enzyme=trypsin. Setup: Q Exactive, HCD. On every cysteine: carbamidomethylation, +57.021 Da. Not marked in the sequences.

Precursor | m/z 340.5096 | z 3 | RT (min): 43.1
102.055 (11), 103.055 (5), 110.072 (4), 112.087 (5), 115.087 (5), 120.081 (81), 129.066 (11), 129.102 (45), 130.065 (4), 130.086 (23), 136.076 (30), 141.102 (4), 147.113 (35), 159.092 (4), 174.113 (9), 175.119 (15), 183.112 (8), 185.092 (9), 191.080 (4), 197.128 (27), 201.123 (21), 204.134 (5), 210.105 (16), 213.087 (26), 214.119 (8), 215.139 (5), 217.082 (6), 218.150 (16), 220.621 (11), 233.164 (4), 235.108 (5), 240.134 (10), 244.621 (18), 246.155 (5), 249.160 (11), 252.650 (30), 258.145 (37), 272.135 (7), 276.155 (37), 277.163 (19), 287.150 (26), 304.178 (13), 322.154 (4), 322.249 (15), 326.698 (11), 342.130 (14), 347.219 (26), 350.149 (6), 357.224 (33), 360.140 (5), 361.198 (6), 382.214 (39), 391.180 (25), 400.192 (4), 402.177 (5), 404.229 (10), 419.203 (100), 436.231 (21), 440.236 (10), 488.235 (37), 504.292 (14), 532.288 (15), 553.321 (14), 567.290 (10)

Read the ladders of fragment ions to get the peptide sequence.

Precursor neutral mass is 1018.507 Da (m/z 340.5096, charge state 3+).

Series: y; read from: C-terminus; start: water plus a proton (19.018):
y1 147.113: +128.095 = K
y2 276.155: +129.042 = E
y3 391.180: +115.025 = D
y4 488.235: +97.055 = P
Spacing between the final y ion and MH+: 531.28 = a gap, left open

b ions read from the N-terminal end; the starting point is a proton (1.007):
b2 304.178: +303.171 = a gap that could be F + R
b3 419.203: +115.025 = D
b4 532.288: +113.085 = L/I

Combined: [303.171 Da]DLPDEK. These steps give only the mass of each gap. L = Leu or Ile.

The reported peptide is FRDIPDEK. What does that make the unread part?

FR weighs 303.170, for the gap of 303.171.
Its calculated mass is 1018.508 Da, and the precursor gives 1018.507.

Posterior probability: 99%
Explained peaks: 102.055 immonium E, 112.087 immonium R-NH3, 120.081 immonium F, 129.102 y1-H2O, 130.086 y1-NH3, 147.113 y1, 185.092 internal-PD-CO, 210.105 b3^2, 213.087 internal-PD, 244.621 y4^2, 258.145 y2-H2O, 272.135 internal-RD, 276.155 y2, 287.150 b2-NH3, 304.178 b2, 342.130 internal-PDE, 391.180 y3, 402.177 b3-NH3, 419.203 b3, 488.235 y4, 504.292 a4, 532.288 b4